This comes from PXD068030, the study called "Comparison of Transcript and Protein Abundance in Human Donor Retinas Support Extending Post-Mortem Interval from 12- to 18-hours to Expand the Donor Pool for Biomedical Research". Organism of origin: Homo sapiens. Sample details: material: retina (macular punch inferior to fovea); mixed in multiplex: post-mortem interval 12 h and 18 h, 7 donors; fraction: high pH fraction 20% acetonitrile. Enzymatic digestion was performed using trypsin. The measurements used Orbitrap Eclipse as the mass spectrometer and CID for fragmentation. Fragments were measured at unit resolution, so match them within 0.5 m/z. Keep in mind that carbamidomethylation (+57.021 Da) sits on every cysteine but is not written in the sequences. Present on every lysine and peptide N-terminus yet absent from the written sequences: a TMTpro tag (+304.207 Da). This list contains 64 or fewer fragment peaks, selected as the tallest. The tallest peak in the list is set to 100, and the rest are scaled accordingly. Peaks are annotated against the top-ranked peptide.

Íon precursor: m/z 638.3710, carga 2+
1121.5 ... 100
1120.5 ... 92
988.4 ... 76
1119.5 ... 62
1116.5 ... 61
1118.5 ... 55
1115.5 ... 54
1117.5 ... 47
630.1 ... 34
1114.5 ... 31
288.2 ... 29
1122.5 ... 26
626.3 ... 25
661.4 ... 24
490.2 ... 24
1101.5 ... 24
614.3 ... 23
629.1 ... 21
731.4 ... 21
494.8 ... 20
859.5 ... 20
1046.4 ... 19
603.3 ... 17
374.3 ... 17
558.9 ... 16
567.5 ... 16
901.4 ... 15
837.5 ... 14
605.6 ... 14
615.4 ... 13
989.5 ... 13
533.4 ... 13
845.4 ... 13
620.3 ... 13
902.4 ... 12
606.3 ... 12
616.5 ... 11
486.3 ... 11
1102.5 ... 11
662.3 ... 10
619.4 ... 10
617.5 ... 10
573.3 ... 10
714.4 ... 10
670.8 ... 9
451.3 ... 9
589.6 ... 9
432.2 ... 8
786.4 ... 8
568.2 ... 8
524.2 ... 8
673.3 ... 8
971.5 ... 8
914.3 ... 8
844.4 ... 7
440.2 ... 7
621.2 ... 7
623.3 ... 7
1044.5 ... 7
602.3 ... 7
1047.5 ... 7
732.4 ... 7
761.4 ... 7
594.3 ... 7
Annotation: 988.4: b6, 288.2: y2, 490.2: b2, 1101.5: b7, 629.1: precursor-H2O++, 731.4: b4, 859.5: b5, 603.3: b3, 989.5: b6 isotope, 1102.5: b7 isotope, 714.4: b4-NH3, 786.4: y6, 673.3: y5, 971.5: b6-NH3, 914.3: y7, 732.4: b4 isotope
ID: GQLQQELR
Confidence: 0.99
Calculated mass: 1274.7267 Da; Intensity explained: 23%; Bonds covered: 7 of 7; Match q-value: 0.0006; Organism: Homo sapiens; Observed mass: 1274.727 Da; Order not fixed by the main ion series: none